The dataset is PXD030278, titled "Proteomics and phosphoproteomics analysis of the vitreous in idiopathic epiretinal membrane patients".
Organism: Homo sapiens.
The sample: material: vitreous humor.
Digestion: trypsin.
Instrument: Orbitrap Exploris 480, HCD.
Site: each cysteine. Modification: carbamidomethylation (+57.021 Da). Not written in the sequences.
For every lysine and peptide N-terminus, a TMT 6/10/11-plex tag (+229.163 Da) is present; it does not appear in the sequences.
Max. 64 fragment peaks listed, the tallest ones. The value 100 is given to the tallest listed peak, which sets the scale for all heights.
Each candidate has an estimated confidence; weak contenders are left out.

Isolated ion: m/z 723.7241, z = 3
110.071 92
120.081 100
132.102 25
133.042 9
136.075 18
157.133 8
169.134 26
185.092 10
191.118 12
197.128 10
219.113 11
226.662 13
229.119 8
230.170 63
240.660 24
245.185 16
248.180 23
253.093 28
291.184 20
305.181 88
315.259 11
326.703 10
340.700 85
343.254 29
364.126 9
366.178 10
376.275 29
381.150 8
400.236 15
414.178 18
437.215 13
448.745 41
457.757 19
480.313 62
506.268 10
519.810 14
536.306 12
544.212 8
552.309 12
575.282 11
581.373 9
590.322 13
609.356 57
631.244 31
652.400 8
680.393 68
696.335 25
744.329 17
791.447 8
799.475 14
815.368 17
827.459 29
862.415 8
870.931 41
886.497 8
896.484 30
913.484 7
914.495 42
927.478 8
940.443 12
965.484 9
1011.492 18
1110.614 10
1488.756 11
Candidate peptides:
- LHEAFSPVSYQHDLALL (prob. 99%)
Elemental formula: C98[13C]4H154N23[15N]O28; Intensity explained: 75%; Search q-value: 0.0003; Protein: Coagulation factor XII (F12, P00748); Position in protein: 449-465; Organism: Homo sapiens; Stretches of unproven order: P7-V8, S9-Q11, H12-D13
Matched peaks: 110.071 = immonium H | 120.081 = immonium F | 132.102 = y1 | 136.075 = immonium Y | 169.134 = int. PV-CO | 185.092 = int. SP | 191.118 = int. AF-CO | 197.128 = int. PV | 219.113 = int. AF | 229.119 = int. DL | 230.170 = whole tag | 240.660 = b2++ | 245.185 = y2 | 253.093 = int. HD | 305.181 = b3++ | 315.259 = a1 | 340.700 = b4++ | 343.254 = b1 | 366.178 = int. HDL | 381.150 = int. QHD | 437.215 = int. HDLA | 448.745 = b6-H2O++ | 480.313 = b2 | 544.212 = int. YQHD | 575.282 = int. PVSYQ | 590.322 = b9-H2O++ | 609.356 = b3 | 652.400 = a4 | 680.393 = b4 | 791.447 = y7-H2O | 827.459 = b5 | 862.415 = b13-NH3++ | 870.931 = b13++ | 886.497 = a6 | 896.484 = b6-H2O | 914.495 = b6 | 927.478 = b14++ | 1110.614 = b8 | 1488.756 = b11